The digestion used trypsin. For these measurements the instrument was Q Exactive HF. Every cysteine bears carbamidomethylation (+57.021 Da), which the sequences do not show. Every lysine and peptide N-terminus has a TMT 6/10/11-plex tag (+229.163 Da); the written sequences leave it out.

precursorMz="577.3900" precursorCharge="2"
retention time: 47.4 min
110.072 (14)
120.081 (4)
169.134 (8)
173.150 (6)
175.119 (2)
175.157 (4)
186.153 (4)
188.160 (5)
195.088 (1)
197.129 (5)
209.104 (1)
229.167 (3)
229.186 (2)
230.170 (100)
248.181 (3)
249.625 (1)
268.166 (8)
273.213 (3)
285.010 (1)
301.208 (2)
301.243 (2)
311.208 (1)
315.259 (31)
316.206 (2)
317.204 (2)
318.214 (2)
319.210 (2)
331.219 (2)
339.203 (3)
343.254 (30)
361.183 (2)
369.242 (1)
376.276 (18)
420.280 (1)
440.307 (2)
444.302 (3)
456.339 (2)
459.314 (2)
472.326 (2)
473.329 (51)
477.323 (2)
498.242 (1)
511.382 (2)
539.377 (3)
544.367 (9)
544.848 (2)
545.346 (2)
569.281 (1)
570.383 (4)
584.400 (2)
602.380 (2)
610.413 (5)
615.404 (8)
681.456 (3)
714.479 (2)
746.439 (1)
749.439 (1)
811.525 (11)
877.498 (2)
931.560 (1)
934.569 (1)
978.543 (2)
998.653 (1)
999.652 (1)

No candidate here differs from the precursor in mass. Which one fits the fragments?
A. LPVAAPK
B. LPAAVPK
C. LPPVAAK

Option A: LPVAAPK.

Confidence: 99%
Peak annotations:
230.170  cleaved tag
473.329  y2
315.259  a1
343.254  b1
376.276  y1
811.525  y6
544.367  y3
268.166  int PVA
615.404  y4
169.134  int PV-CO
197.129  int PV
610.413  b4
539.377  b3
339.203  int PVAA
681.456  b5
440.307  b2
511.382  a3